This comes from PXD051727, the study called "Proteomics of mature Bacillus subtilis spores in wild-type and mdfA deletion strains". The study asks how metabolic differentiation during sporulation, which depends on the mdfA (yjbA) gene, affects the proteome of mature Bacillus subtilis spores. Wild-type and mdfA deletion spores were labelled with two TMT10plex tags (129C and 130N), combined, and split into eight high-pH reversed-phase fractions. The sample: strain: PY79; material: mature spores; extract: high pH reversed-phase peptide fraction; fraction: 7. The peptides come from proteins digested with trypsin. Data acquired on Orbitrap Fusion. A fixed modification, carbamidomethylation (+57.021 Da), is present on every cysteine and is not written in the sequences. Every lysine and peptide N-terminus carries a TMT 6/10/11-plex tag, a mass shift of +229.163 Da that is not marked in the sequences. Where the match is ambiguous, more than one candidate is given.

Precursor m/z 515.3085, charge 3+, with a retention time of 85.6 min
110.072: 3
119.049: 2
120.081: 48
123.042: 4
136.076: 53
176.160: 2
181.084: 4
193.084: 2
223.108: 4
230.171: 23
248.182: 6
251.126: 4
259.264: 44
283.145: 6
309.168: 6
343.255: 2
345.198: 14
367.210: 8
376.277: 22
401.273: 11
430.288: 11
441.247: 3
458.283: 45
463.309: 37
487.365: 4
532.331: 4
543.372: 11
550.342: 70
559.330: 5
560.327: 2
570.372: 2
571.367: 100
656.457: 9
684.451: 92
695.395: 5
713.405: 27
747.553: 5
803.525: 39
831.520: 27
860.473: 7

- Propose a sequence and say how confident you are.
  DLLLFYSSK
P(correct): 0.99
Next best: none in contention

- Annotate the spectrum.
  571.367 -> b3, 684.451 -> b4, 550.342 -> y3, 136.076 -> Imm-Y, 120.081 -> Imm-F, 458.283 -> b2, 803.525 -> a5, 463.309 -> y2, 831.520 -> b5, 713.405 -> y4, 230.171 -> cleaved tag, 376.277 -> y1, 345.198 -> b1, 543.372 -> a3, 430.288 -> a2, 656.457 -> a4, 860.473 -> y5, 695.395 -> y4-H2O, 532.331 -> y3-H2O

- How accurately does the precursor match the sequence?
  The m/z calculates to 515.3094, so the error is -1.7 ppm.

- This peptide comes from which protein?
  Chaperone protein HtpG (htpG, P46208), residues 404 to 412.

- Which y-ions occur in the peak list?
  y1, y2, y3, y4 and y5.

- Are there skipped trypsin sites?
  No site was missed.